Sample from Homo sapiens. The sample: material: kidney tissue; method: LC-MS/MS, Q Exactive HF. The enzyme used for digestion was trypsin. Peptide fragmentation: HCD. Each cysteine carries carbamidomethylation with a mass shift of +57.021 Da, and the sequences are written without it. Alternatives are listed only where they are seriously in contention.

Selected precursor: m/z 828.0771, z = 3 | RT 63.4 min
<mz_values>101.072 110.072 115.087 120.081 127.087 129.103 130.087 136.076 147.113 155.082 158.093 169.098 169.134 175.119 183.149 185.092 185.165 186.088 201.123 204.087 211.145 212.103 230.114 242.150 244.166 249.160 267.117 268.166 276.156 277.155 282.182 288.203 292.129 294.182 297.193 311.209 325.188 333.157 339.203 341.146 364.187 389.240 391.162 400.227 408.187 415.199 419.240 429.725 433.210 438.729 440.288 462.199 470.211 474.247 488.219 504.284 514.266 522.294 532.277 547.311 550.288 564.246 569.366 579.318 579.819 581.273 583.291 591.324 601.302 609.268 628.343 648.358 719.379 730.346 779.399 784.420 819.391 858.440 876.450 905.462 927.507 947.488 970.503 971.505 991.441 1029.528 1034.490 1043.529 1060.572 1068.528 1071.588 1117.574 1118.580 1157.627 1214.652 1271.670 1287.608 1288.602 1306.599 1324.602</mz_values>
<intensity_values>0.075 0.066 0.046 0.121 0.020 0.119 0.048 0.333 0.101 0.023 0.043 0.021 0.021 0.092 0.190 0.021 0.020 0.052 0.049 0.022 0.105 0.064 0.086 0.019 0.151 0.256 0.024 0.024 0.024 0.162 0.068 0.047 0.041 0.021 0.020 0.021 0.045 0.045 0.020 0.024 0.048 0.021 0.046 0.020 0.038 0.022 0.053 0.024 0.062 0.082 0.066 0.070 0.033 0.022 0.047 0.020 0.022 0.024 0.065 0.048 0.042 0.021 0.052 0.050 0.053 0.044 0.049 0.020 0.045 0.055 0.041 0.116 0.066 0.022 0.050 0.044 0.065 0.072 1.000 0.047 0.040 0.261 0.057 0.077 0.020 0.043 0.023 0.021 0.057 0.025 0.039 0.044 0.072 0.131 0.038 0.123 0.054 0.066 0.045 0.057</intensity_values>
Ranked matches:
#1 YLSSVSSQETQGGPLAPMTGTIEK via the M+1 peak, 90%
Mods: none
Formula: C106H173N27O39S
Explained intensity: 67%
Backbone bonds with an ion: 15 of 23
From protein: Methylcrotonoyl-CoA carboxylase subunit alpha, mitochondrial (MCCC1, Q96RQ3)
Location: 636-659
Taxon: Homo sapiens
Measured neutral mass: 2481.209 Da (M+1 peak)
Order not shown by the fragments: Y1-L2, S4-V5, S6-Q11, G20-T21
Fragment matches:
| m/z | ion |
|---|---|
| 101.072 | imm Q |
| 127.087 | int(GP-CO) |
| 129.103 | y1-H2O |
| 130.087 | y1-NH3 |
| 136.076 | imm Y |
| 147.113 | y1 |
| 155.082 | int(GP) |
| 158.093 | int(QG-CO) |
| 169.098 | int(AP) |
| 183.149 | int(PL-CO) |
| 186.088 | int(QG) |
| 201.123 | int(LS) |
| 211.145 | int(PL) |
| 212.103 | int(GGP) |
| 230.114 | int(TQ) |
| 249.160 | a2 |
| 268.166 | int(GPL) |
| 276.156 | y2 |
| 277.155 | b2 |
| 282.182 | int(PLA) |
| 325.188 | int(GGPL) |
| 339.203 | int(GPLA) |
| 364.187 | b3 |
| 389.240 | y3 |
| 391.162 | int(MTGT) |
| 429.725 | y8-H2O++ |
| 433.210 | b4-H2O |
| 438.729 | y8++ |
| 474.247 | y9++ |
| 488.219 | int(PMTGT) |
| 522.294 | a5 |
| 532.277 | b5-H2O |
| 547.311 | y5 |
| 550.288 | b5 |
| 579.318 | y11++ |
| 579.819 | y11++ iso1 |
| 601.302 | int(PMTGTI) |
| 648.358 | y6 |
| 779.399 | y7 |
| 858.440 | y8-H2O |
| 876.450 | y8 |
| 947.488 | y9 |
| 1060.572 | y10 |
| 1157.627 | y11 |
| 1214.652 | y12 |
| 1271.670 | y13 |
| 1306.599 | b13-H2O |
| 1324.602 | b13 |